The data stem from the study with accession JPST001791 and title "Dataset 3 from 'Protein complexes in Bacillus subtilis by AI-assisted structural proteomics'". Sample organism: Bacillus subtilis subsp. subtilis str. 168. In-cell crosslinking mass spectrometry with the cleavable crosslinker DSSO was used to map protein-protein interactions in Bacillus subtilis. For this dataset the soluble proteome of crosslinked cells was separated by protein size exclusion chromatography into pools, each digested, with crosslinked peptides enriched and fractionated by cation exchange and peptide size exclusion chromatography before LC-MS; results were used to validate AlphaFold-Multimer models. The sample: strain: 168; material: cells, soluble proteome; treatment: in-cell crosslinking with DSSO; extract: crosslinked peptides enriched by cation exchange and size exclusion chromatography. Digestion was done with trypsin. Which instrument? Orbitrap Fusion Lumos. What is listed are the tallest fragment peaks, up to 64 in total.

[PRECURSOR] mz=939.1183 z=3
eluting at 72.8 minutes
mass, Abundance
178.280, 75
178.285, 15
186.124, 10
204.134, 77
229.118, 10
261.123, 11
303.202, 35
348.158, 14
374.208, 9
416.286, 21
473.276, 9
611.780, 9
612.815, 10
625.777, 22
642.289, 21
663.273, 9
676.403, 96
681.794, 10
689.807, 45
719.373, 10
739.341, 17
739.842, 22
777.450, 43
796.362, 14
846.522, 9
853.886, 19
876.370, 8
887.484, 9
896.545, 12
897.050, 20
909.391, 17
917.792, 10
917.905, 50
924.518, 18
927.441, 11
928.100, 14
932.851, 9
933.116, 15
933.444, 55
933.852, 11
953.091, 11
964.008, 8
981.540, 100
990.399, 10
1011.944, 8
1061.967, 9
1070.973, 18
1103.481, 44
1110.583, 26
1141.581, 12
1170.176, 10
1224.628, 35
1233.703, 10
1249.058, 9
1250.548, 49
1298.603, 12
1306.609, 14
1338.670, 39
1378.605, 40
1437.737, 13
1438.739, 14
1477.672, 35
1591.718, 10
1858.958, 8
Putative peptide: LDEFHPSNYFQVNNEGFTPYLVGK [confident, 99%]
Molecular formula: C131H183N31O39
Monoisotopic mass: 2814.3289 Da
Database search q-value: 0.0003
Protein match: Protein DltD (dltD, P39578)
Species: Bacillus subtilis
Measured neutral mass: 2814.333 Da
Residues the ladder does not order: L1-D2, E3-H5, S7-Y9, P19-Y20, G23-K24
Annotation:
y2-18	186.12
y2	204.13
b2	229.12
PY internal	261.12
y3	303.20
PYL internal	374.21
y4	416.29
PYLV internal	473.28
y11^2	612.82
b10^2	625.78
b5	642.29
y6	676.40
b11^2	689.81
y13^2	719.37
b6	739.34
y7	777.45
b13^2	796.36
b15-17^2	909.39
b15^2	917.91
y8	924.52
parent-18^3	933.12
parent-17^3	933.44
y9	981.54
b18-17^2	1061.97
b9	1103.48
y10	1110.58
y11	1224.63
b10	1250.55
b22^2	1306.61
y12	1338.67
b11	1378.61
y13	1437.74
y13 iso1	1438.74
b12	1477.67
b13	1591.72